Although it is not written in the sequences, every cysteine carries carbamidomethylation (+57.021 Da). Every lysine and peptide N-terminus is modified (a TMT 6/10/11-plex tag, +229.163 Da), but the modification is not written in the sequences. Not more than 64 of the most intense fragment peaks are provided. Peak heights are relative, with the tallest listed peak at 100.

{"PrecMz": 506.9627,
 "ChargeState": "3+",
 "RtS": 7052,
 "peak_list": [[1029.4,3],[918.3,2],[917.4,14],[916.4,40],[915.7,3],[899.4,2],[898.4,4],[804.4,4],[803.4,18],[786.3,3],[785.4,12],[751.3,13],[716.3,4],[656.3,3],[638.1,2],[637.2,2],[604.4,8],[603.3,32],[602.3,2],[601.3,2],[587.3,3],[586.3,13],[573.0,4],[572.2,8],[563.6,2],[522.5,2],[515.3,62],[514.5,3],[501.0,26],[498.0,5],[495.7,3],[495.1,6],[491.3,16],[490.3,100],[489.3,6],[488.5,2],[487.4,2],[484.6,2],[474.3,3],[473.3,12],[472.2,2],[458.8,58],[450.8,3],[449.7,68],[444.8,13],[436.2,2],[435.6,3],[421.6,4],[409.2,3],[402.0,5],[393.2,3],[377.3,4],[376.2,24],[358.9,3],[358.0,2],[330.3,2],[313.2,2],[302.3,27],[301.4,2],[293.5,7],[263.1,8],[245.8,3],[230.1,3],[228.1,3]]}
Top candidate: EEIDSILNK
Chance of being right: 95%
Modified residues: only the fixed ones | Elemental formula: C61[13C]8H117N13[15N]2O22 | Precursor error: -2.9 ppm | Explained intensity: 79% | Bonds covered: 4 of 8 | Protein match: Spermine synthase (SMS, P52788) | Protein positions: 84-92 | Observed mass: 1517.866 Da | Order taken from the database: E1-I3, D4-I6
Fragment ions:
| m/z | ion |
|---|---|
| 376.2 | y1+ |
| 490.3 | y2+ |
| 603.3 | y3+ |
| 302.3 | y3++ |
| 601.3 | b3+ |
| 916.4 | b6+ |
| 458.8 | b6++ |
| 1029.4 | b7+ |
| 515.3 | b7++ |
| 472.2 | y2-H2O+ |
| 473.3 | y2-NH3+ |
| 586.3 | y3-NH3+ |
| 785.4 | b5-H2O+ |
| 898.4 | b6-H2O+ |
| 449.7 | b6-H2O++ |
| 803.4 | b5+ or y5+ |
| 501.0 | parent-H2O+++ |
| 377.3 | y1+ isotope |
| 474.3 | y2-NH3+ isotope |
| 491.3 | y2+ isotope |
| 587.3 | y3-NH3+ isotope |
| 604.4 | y3+ isotope |
| 786.3 | b5-H2O+ isotope |
| 899.4 | b6-H2O+ isotope |
| 917.4 | b6+ isotope |

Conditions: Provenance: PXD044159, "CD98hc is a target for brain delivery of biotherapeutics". The origin of the sample is Homo sapiens. Proteolysis: trypsin. Tandem mass spectra were obtained on Orbitrap Fusion by means of CID fragmentation. Expect fragment mass errors of up to 0.5 m/z.